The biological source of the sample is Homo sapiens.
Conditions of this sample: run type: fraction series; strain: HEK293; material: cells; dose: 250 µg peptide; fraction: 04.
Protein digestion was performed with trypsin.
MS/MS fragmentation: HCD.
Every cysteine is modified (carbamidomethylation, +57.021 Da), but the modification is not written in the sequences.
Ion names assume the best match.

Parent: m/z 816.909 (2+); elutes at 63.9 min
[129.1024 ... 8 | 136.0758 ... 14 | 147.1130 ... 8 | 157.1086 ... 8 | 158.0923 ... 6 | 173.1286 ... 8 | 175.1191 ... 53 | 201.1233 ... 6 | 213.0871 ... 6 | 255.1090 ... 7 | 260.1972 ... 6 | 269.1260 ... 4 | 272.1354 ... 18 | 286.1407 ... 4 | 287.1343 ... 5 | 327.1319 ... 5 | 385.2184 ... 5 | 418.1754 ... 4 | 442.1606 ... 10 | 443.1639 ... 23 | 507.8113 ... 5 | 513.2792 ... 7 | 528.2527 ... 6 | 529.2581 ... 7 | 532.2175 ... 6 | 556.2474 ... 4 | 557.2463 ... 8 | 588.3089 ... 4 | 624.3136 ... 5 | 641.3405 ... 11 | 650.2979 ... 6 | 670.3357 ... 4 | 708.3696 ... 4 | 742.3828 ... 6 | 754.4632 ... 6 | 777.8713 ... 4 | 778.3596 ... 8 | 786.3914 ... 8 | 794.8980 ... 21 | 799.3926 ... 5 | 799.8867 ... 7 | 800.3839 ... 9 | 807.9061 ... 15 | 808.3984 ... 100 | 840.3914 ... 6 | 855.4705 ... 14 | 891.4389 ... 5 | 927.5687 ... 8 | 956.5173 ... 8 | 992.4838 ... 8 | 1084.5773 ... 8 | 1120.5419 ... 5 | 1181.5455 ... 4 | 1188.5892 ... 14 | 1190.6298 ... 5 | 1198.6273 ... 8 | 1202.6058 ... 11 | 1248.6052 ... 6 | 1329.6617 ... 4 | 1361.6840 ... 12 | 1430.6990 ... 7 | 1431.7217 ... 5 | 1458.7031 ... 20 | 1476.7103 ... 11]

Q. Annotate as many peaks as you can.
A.
y1-H2O 157.1086
y1-NH3 158.0923
y1 175.1191
b2-NH3 255.1090
b2 272.1354
y2-NH3 287.1343
b3 385.2184
y3-NH3 418.1754
b4 513.2792
y4-NH3 532.2175
b5-NH3 624.3136
b5 641.3405
b6 742.3828
y6 778.3596
p-H2O++ 807.9061
p-NH3++ 808.3984
b7 855.4705
y7 891.4389
b8 956.5173
y8 992.4838
b9 1084.5773
y9 1120.5419
b10 1198.6273
y10 1248.6052
b11 1329.6617
y11 1361.6840
a12 1430.6990
b12 1458.7031
y12 1476.7103

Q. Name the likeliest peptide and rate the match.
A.
- RDIQQTLTQNMER (prob. 99%)

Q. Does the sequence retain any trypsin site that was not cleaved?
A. After R1; 1 in total.

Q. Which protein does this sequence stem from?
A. Exportin-5 (XPO5, Q9HAV4), residues 176 to 188.

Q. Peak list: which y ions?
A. y1, y6, y7, y8, y9, y10, y11 and y12.

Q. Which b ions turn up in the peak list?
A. b2, b3, b4, b5, b6, b7, b8, b9, b10, b11 and b12.